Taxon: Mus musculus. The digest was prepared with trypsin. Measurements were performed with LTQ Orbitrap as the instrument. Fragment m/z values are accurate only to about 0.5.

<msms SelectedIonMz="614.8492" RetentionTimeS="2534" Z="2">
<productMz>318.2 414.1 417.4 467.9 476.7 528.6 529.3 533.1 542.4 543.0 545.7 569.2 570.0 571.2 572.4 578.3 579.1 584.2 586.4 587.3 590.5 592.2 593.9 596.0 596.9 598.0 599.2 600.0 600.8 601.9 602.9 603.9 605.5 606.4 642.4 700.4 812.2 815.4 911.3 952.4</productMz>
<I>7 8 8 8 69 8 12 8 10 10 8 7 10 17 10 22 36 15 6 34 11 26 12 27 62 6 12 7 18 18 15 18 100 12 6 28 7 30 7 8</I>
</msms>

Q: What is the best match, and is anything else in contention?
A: YLHDLGIVHR[Label:13C(6)]
Certainty: 99%

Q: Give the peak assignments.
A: y2+ = 318.2, y3+ = 417.4, y5+ = 587.3, y6+ = 700.4, y7+ = 815.4, y8+ = 952.4, y8++ = 476.7, b3+ = 414.1, b4+ = 529.3, b5+ = 642.4, b7+ = 812.2, b8+ = 911.3, y8-H2O++ = 467.9, parent-H2O++ = 605.5

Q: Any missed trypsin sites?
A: None.

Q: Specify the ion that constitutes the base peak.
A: The ion parent-H2O++ accounts for m/z 605.5: the whole peptide after loss of water.